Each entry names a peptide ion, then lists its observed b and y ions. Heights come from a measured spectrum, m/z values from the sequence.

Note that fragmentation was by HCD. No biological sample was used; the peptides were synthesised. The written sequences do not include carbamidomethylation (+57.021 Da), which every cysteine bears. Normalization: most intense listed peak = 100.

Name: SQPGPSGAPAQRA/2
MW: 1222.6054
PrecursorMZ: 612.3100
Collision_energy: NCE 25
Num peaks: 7
216.10 7 b2
427.73 3 y9++
504.76 100 y11++
542.30 3 y5
854.45 2 y9
911.47 1 y10
1008.52 9 y11

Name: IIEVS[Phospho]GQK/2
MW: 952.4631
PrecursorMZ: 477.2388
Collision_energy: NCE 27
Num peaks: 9
147.11 49 y1
227.18 100 b2
332.19 24 y3
356.22 12 b3
420.70 16 y7++
499.19 11 y4
598.26 12 y5
727.30 94 y6
840.39 80 y7

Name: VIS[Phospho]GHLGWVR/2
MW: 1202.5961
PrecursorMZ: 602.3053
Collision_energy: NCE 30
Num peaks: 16
175.12 34 y1
213.16 16 b2
274.19 9 y2
380.16 9 b3
384.22 12 y6++
412.73 13 y7++
460.27 12 y3
496.23 45 y8++
517.29 100 y4
552.77 12 y9++
574.24 10 b5
630.37 77 y5
687.32 5 b6
767.43 36 y6
824.45 24 y7
991.45 37 y8

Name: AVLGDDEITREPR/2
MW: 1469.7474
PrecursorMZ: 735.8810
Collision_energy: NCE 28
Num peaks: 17
171.11 9 b2
175.12 9 y1
272.17 100 y2
284.20 2 b3
386.23 4 y6++
401.21 3 y3
450.75 36 y7++
508.26 47 y8++
565.78 3 y9++
571.27 1 b6
594.29 4 y10++
650.83 9 y11++
771.45 1 y6
1070.55 5 b10
1187.57 1 y10
1199.59 73 b11
1296.64 3 b12

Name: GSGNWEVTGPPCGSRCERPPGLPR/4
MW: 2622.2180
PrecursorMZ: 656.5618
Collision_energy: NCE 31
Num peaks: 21
145.06 3 b2
175.12 5 y1
316.13 11 b4
318.70 1 y6++
396.75 4 y7++
502.20 5 b5
546.94 3 y14+++
579.29 24 y15+++
598.29 50 y16+++
631.98 100 y17+++
636.38 11 y6
665.00 97 y18+++
708.01 86 y19+++
770.04 30 y20+++
771.37 4 y13++
808.05 4 y21+++
819.90 1 y14++
827.06 5 y22+++
868.43 2 y15++
896.94 1 y16++
947.46 3 y17++

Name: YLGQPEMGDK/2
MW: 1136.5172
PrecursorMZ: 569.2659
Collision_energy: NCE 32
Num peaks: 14
147.11 4 y1
262.14 2 y2
277.15 37 b2
319.16 9 y3
334.18 7 b3
338.65 3 y6++
450.20 19 y4
462.23 4 b4
487.73 1 y9++
579.24 3 y5
676.30 99 y6
804.36 2 y7
861.38 100 y8
974.46 13 y9

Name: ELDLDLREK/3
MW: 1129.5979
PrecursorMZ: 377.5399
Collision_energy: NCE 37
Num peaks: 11
147.11 9 y1
273.17 24 y4++
276.16 5 y2
330.69 11 y5++
387.23 9 y6++
432.26 23 y3
444.74 4 y7++
545.34 92 y4
660.37 100 y5
773.45 5 y6
888.48 3 y7

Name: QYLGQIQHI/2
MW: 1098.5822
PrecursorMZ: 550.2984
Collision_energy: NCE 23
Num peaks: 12
132.10 13 y1
269.16 26 y2
292.13 26 b2
397.22 22 y3
404.74 26 y7++
405.21 18 b3
462.23 17 b4
510.30 48 y4
638.36 13 y5
695.38 100 y6
808.47 61 y7
971.53 5 y8

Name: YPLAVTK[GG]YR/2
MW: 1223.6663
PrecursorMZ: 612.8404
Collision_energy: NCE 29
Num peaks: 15
175.12 7 y1
261.12 33 b2
338.18 7 y2
374.21 12 b3
390.72 2 y5++
445.24 17 b4
482.78 5 y7++
531.31 82 y8++
544.31 6 b5
580.32 14 y3
681.37 53 y4
780.44 63 y5
851.47 100 y6
964.56 74 y7
1061.61 13 y8